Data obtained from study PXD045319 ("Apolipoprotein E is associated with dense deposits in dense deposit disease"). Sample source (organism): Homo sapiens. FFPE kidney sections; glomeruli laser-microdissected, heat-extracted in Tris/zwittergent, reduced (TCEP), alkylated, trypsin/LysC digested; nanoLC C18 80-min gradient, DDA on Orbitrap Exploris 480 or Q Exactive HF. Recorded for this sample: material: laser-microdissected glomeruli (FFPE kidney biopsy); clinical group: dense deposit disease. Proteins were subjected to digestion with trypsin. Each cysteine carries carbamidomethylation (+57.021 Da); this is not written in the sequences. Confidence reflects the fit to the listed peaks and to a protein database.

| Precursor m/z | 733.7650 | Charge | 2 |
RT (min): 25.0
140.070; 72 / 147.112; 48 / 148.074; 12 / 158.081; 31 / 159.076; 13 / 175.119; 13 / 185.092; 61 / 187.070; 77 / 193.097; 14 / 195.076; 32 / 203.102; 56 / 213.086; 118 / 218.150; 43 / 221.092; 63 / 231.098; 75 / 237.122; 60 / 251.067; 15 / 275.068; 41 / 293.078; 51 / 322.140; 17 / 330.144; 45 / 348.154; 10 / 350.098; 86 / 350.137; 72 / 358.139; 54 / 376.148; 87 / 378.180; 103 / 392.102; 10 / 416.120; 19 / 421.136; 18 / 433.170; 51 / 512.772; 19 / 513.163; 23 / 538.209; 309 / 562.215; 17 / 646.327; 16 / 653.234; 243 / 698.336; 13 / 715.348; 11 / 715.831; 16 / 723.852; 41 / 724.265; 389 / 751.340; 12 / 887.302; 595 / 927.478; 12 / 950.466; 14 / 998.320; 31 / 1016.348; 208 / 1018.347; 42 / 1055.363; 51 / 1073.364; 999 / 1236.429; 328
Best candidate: ETYGEM[Dioxidation]ADCCAK
Probability correct: 90%
Mods: dioxidation on M6 | Calculated mass: 1465.5160 Da | Order taken from the database: E1-T2
Annotated peaks:
147.112  y(1)
218.150  y(2)
378.180  y(3)
538.209  y(4)
653.234  y(5)
724.265  y(6)
887.302  y(7)
1016.348  y(8)
1073.364  y(9)
1236.429  y(10)
231.098  b(2)
998.320  y(8)-H2O
1055.363  y(9)-H2O
213.086  b(2)-H2O
376.148  b(3)-H2O
433.170  b(4)-H2O
562.215  b(5)-H2O
203.102  a(2)
159.076  internal-GE-CO
187.070  internal-GE
193.097  internal-YG-CO
221.092  internal-YG
275.068  internal-EM[Dioxidation]-H2O
293.078  internal-EM[Dioxidation]
322.140  internal-TYG
350.098  internal-GEM[Dioxidation]
392.102  internal-CCA
421.136  internal-GEM[Dioxidation]A
513.163  internal-YGEM[Dioxidation]